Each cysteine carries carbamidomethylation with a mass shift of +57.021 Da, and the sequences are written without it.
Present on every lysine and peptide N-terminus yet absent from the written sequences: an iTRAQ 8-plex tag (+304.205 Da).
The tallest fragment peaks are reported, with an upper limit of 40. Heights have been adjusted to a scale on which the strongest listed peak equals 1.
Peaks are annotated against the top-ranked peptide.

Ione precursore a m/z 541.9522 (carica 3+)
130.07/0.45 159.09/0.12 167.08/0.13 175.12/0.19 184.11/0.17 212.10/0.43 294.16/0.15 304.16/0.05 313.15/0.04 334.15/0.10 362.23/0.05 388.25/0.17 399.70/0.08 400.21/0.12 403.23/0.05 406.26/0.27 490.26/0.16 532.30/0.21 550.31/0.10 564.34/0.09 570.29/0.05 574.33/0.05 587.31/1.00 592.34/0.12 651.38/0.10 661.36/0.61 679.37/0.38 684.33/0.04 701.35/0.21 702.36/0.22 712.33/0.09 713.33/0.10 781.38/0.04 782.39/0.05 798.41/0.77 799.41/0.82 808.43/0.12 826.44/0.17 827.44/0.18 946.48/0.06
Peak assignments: y1 +R (175.12), y2 +E (304.16), y3 +V (403.23), y4 +S (490.26), y5 +P (587.31), y5++ (294.16), y6 +N (701.35), y7 +P (798.41), y7++ (399.70), b1 +T (406.26), b2 +W (592.34), b3 +S (679.37), b4 +F (826.44), y5-NH3 (570.29), y6-NH3 (684.33), y7-NH3 (781.38), b2-H2O (574.33), b3-H2O (661.36), b4-H2O (808.43), a2 (564.34), a3 (651.38), PN-CO internal (184.11), PN internal (212.10), W immonium (159.09), b4 isotope (827.44)
Possible sequences:
  TWSFPNPSVER (99%)
Mods: only the fixed ones; Calculated mass: 1622.8360 Da; Precursor mass error: -0.7 ppm; Explained intensity: 67%; Bond coverage: 10 of 10; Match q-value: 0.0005; Stretches of unproven order: none

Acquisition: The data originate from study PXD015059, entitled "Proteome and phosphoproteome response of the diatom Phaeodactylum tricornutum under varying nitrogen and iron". Sample: Phaeodactylum tricornutum. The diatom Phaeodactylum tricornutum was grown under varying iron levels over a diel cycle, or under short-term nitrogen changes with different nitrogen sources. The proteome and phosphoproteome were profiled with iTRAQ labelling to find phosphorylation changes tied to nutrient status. Recorded for this sample: material: cells. Proteolysis was carried out with trypsin. MS instrument: LTQ Orbitrap Velos.